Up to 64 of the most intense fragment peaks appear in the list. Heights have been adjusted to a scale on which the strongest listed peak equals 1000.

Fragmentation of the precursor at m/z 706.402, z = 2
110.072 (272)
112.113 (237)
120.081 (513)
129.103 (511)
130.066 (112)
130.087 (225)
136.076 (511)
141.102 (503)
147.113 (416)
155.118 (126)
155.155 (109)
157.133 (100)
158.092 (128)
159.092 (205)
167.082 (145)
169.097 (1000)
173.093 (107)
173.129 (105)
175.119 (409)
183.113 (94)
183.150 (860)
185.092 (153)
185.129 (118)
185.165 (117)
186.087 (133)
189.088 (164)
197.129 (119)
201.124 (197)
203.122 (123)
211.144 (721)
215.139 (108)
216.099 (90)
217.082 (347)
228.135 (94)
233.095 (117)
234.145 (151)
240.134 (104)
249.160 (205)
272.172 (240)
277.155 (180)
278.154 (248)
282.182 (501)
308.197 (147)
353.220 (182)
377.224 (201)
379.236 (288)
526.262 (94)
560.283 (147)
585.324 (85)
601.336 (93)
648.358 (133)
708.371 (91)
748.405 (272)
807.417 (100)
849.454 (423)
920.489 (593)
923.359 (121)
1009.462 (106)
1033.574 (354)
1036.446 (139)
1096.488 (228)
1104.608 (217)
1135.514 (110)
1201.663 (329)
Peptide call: LPPALLTTVGMNGK (prob. 90%)
Mods: none | Molecular formula: C63H110N16O18S | Monoisotopic mass: 1410.7905 Da | Organism: Homo sapiens | Observed mass: 1410.789 Da | Residues whose order the peaks leave open: L1-P2, L6-G13
Annotated peaks: 129.10: y1-H2O, 130.09: y1-NH3, 147.11: y1, 183.15: a2, 211.14: b2, 282.18: PAL internal, 308.20: b3, 379.24: b4, 601.34: y12²⁺, 920.49: y9, 1033.57: y10, 1104.61: y11, 1201.66: y12

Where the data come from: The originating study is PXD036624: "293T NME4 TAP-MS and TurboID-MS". The biological material was derived from Homo sapiens. Experimental condition: strain: HEK293T; material: cells; treatment: bait: NME4. The protein sample was treated with trypsin for digestion. Instrument: Q Exactive HF; fragmentation: HCD.